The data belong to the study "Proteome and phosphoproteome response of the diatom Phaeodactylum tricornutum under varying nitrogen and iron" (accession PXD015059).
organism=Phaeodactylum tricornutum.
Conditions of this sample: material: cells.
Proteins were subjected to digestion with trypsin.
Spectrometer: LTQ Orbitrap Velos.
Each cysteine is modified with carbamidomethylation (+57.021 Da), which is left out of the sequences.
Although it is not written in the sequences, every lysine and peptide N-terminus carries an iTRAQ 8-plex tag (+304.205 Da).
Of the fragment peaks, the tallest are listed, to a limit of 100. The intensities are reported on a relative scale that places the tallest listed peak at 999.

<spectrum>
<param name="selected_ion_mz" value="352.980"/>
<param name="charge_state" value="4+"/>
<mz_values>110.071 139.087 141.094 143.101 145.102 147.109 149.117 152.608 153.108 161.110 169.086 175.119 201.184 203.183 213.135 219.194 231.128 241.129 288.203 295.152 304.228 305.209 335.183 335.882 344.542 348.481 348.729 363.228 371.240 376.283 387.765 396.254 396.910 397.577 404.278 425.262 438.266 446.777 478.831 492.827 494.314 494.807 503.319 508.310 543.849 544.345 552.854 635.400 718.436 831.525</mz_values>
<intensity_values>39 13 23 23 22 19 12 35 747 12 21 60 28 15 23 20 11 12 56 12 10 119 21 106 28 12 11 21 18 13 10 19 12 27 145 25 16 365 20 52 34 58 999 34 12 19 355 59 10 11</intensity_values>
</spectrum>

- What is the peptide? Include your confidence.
  VLTRPLHIR, probability 0.99

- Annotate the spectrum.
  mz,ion
503.319,y8++
446.777,y7++
404.278,b1
335.882,y8+++
175.119,y1
635.400,y5
494.807,y8-NH3++
288.203,y2
492.827,b6++
110.071,imm(H)
494.314,y8-H2O++
425.262,y3
213.135,y3++
396.254,y6++
371.240,int. LTR
438.266,y7-NH3++
376.283,a1
348.481,p-H2O++++
348.729,p-NH3++++
387.765,b4++

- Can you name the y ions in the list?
  y1, y2, y3, y5, y6, y7 and y8.

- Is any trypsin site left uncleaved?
  No site was missed.

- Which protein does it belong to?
  1,3-beta-glucan synthase (BGS1, B7FQP6), residues 1476 to 1484.